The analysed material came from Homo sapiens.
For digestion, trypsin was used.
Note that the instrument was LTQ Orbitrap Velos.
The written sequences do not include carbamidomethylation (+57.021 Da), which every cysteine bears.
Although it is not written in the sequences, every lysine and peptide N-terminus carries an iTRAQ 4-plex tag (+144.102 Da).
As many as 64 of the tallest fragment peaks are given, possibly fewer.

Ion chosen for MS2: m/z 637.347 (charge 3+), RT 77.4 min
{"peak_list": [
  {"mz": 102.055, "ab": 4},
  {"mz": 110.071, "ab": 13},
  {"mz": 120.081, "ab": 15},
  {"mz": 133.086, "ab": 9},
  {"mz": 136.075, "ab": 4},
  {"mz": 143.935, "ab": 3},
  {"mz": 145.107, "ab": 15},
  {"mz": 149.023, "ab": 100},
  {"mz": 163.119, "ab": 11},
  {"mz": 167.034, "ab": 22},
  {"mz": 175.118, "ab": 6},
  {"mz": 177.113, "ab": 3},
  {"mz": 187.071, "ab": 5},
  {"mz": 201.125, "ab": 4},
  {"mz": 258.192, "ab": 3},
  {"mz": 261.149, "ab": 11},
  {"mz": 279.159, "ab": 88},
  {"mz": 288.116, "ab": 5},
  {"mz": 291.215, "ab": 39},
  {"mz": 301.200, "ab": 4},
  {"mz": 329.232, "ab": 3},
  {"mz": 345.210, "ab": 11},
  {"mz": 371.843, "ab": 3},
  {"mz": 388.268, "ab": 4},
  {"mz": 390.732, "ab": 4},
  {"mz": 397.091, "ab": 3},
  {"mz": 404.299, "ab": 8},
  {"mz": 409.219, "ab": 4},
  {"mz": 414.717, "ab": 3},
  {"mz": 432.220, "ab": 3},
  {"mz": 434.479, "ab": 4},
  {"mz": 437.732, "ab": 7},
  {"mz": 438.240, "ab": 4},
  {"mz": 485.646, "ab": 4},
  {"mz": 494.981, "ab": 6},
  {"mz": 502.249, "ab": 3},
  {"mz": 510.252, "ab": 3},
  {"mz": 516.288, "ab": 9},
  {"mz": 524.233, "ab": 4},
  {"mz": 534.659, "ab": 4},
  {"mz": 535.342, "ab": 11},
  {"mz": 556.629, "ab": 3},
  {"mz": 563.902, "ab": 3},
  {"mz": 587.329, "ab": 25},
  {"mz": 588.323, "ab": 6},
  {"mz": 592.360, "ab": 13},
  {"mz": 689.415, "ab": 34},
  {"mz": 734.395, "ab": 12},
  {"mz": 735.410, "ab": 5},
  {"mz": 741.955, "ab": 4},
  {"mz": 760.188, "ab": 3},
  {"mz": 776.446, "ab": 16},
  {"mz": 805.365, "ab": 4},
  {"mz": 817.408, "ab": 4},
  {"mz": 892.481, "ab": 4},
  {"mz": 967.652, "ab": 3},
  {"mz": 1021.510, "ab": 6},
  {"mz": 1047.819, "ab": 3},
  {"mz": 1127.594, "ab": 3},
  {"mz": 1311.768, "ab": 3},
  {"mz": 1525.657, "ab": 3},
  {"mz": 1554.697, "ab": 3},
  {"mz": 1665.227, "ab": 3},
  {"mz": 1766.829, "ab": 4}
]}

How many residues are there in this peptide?
The peptide is 16 residues long.

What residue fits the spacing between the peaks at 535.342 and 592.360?
The two peaks differ by 57.018; this matches glycine (G), residue mass 57.021.

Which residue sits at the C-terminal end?
It is lysine (K).

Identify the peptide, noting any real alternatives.
VTNGAFTGEISPGMIK
Chance of being right: 99%
Next best: none

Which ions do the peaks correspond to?
y1+ (291.215), y2+ (404.299), y3+ (535.342), y4+ (592.360), y5+ (689.415), y5++ (345.210), y6+ (776.446), b4+ (516.288), b5+ (587.329), b6+ (734.395), b9+ (1021.510), int. TGE (288.116), Imm-E (102.055), Imm-F (120.081), whole tag (145.107), b5+ iso1 (588.323), b6+ iso1 (735.410)

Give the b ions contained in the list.
b4, b5, b6 and b9.